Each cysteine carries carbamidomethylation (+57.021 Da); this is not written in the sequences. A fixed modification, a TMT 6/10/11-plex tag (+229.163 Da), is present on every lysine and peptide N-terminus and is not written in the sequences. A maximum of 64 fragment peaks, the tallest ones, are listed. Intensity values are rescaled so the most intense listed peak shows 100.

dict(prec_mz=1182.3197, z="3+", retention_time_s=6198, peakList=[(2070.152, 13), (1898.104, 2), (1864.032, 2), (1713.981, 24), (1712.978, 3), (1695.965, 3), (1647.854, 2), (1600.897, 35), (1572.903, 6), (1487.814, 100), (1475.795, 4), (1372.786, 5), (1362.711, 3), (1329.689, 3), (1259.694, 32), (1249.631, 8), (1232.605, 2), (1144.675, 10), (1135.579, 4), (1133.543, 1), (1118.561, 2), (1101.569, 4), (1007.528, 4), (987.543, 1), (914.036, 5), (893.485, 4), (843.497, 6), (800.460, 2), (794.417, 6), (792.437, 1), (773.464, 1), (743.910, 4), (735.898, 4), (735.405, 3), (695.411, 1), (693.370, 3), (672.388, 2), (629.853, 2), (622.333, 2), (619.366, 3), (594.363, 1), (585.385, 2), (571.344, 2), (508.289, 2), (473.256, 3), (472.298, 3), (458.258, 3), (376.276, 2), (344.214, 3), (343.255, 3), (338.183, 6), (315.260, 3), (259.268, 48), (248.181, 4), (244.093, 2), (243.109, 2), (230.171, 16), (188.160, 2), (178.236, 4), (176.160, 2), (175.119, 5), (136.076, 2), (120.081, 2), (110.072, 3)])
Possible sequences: {"NNLTKDDIDLLLAGDLLNQNVTANYVAR": "99%"}
Mods: only the fixed ones
Molecular formula: C149[13C]8H260N40[15N]2O50
Theoretical neutral mass: 3543.9303 Da
Precursor mass error: +2.0 ppm
Cleavages seen: 23 of 27
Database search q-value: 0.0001
From protein: Stage V sporulation protein AD (spoVAD, P40869)
Protein's organism: Bacillus subtilis
Precursor neutral mass: 3543.937 Da
Annotated peaks: 175.119 (y1), 508.289 (y4), 622.333 (y5), 693.370 (y6), 794.417 (y7), 893.485 (y8), 1007.528 (y9), 1135.579 (y10), 1249.631 (y11), 1362.711 (y12), 1475.795 (y13), 1647.854 (y15), 344.214 (b1), 458.258 (b2), 571.344 (b3), 672.388 (b4), 1144.675 (b6), 1259.694 (b7), 1372.786 (b8), 1487.814 (b9), 1600.897 (b10), 1713.981 (b11), 914.036 (b12²⁺), 1898.104 (b13), 2070.152 (b15), 1118.561 (y10-NH3), 1232.605 (y11-NH3), 735.405 (b9-H2O²⁺), 735.898 (b9-NH3²⁺), 792.437 (b10-NH3²⁺), 1695.965 (b11-H2O), 1572.903 (a10), 243.109 (NQ internal), 244.093 (AGD internal), 136.076 (Imm-Y), 230.171 (intact tag)

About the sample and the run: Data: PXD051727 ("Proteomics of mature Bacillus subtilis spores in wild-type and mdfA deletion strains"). The specimen is from Bacillus subtilis PY79. Digestion enzyme: trypsin. Which instrument? Orbitrap Fusion.